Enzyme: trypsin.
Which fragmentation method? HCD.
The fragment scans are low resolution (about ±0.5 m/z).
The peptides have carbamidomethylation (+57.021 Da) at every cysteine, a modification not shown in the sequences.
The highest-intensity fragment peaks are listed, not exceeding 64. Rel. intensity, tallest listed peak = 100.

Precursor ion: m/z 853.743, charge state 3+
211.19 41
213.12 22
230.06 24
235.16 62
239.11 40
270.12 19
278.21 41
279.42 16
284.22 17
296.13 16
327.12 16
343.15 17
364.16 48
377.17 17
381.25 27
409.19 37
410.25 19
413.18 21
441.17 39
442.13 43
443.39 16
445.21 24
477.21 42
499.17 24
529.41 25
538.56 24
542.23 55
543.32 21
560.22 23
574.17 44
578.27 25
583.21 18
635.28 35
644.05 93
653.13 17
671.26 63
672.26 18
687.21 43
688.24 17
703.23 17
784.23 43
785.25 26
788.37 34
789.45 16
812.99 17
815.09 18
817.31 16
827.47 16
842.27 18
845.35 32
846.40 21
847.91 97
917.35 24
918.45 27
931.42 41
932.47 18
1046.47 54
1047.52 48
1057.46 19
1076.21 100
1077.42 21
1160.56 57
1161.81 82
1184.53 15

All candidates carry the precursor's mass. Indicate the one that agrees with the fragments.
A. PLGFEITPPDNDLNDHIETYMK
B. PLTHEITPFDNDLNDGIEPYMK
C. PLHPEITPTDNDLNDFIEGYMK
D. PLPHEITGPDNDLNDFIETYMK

It is D, PLPHEITGPDNDLNDFIETYMK.

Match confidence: almost certain
Peak assignments: b2 = 211.19, y2 = 278.21, y3 = 441.17, b4 = 445.21, b10^2 = 529.41, y4 = 542.23, y4 isotope = 543.32, b5 = 574.17, b12^2 = 644.05, y5 = 671.26, y5 isotope = 672.26, b6 = 687.21, b6 isotope = 688.24, y6 = 784.23, y6 isotope = 785.25, b7 = 788.37, b7 isotope = 789.45, b15^2 = 815.09, b8-H2O = 827.47, b8 = 845.35, b8 isotope = 846.40, p-H2O^3 = 847.91, y7 = 931.42, y7 isotope = 932.47, y8 = 1046.47, b10 = 1057.46, y9 = 1160.56